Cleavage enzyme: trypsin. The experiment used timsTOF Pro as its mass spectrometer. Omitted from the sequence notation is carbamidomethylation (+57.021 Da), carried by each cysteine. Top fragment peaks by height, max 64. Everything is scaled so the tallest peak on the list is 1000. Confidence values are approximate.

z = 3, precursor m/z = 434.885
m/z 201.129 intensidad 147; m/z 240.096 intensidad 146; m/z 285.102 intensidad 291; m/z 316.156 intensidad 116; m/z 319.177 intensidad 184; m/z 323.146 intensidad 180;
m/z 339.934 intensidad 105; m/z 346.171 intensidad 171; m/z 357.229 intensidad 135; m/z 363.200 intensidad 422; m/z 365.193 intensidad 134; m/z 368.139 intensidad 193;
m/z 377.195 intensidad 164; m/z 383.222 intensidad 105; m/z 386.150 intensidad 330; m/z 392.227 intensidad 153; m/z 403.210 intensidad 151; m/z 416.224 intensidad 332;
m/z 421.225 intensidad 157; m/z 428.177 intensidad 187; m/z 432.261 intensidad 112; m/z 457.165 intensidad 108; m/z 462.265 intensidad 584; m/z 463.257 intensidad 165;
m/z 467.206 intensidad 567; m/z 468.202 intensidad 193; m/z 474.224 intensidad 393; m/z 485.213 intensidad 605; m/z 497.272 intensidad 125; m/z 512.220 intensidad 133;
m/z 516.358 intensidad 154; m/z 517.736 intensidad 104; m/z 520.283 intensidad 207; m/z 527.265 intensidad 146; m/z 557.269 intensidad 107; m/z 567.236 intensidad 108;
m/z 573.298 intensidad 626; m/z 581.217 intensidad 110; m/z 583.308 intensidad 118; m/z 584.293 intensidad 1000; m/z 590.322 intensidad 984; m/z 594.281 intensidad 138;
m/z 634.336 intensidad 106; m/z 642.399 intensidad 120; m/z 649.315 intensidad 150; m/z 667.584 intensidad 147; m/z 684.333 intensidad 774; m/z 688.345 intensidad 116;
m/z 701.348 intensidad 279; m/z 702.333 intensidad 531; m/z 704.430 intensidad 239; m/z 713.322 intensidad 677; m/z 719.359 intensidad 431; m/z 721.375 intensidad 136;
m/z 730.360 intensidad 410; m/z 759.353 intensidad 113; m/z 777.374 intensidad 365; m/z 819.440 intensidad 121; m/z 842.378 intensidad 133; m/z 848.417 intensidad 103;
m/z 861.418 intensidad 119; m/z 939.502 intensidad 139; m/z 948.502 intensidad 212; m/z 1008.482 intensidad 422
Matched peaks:
- y3, 363.200
- y4, 462.265
- y5, 590.322
- y6, 719.359
- b2, 285.102
- b3, 386.150
- b4, 485.213
- b5, 584.293
- b6, 713.322
- y3-NH3, 346.171
- y5-NH3, 573.298
- y6-H2O, 701.348
- y6-NH3, 702.333
- b3-H2O, 368.139
- b4-H2O, 467.206
- b5-CH4SO, 520.283
Best candidate: M[+15.9949]HTVVEQVTSR, 99%
Explained intensity: 48%
Observed mass: 1301.633 Da
Residues the ladder does not order: M1-H2, T9-R11